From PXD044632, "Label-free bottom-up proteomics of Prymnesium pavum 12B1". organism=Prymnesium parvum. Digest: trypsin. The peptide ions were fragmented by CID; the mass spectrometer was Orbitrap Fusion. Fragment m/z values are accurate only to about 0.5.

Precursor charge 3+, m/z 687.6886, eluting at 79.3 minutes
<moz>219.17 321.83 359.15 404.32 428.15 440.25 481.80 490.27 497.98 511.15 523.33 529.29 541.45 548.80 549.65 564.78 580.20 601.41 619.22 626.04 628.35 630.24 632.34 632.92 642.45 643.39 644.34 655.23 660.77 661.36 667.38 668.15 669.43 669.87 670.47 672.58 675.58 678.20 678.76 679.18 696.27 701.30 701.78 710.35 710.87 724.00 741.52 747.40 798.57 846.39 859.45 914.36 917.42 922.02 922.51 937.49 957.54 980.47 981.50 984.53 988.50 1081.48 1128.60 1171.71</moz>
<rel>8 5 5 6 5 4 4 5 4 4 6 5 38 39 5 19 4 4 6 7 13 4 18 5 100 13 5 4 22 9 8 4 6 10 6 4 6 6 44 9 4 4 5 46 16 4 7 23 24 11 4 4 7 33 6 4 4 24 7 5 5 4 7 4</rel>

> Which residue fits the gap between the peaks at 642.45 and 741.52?
A residue mass of 99.07, that of valine (V), matches the observed gap of 99.07.

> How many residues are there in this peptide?
19 residues long.

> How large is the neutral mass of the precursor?
The calculation (m/z − 1.00728) × 3 returns 2060.044 Da.

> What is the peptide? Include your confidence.
FAEYRPDTPGEGVPVLVSK 99%

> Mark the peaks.
mz,ion
219.17,b2
321.83,y6++
440.25,b7++
541.45,y11++
632.34,b11++
642.45,y6
643.39,y6 isotope
660.77,b12++
667.38,b5
710.35,b13++
741.52,y7
747.40,b6-NH3
798.57,y8
922.02,y17++
957.54,y18++
980.47,b8
981.50,b8 isotope
984.53,y10

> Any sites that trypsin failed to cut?
No missed cleavages.

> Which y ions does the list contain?
y6, y7, y8, y10, y11, y17 and y18.

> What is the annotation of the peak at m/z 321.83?
mz=321.83; ion=y6++; description=the last 6 residues (PVLVSK), charge 2+

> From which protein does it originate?
N-acetyltransferase domain-containing protein (AB1Y20_003343, A0AB34JE80), residues 797 to 815.